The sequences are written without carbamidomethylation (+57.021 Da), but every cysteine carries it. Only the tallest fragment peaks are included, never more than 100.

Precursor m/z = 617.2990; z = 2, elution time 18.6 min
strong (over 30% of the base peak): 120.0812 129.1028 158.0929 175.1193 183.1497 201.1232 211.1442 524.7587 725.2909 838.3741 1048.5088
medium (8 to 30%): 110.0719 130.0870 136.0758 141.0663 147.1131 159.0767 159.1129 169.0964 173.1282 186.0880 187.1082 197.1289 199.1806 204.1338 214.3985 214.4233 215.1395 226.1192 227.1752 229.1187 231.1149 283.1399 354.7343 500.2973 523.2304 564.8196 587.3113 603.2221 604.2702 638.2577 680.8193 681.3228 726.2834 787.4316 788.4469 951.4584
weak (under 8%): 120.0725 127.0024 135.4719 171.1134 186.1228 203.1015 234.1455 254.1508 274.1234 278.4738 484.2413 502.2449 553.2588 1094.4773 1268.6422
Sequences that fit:
* NAPILSDSTCR: 99%
Calculated monoisotopic mass: 1232.5819 Da
Mass error: +1.2 ppm
Share of listed intensity explained: 35%
Specificity: one end was not made by the enzyme
Explained peaks: y1 = 175.1193 | y4 = 523.2304 | y5 = 638.2577 | y6 = 725.2909 | y7 = 838.3741 | y8 = 951.4584 | y9 = 1048.5088 | y9^2 = 524.7587 | b2 = 186.0880 | b3 = 283.1399 | a2 = 158.0929

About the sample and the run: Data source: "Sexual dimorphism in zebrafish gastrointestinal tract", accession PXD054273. Species sampled: Danio rerio. Recorded for this sample: material: gastrointestinal tract. Protease for the digest: trypsin. MS/MS on Q Exactive HF, fragmentation by HCD.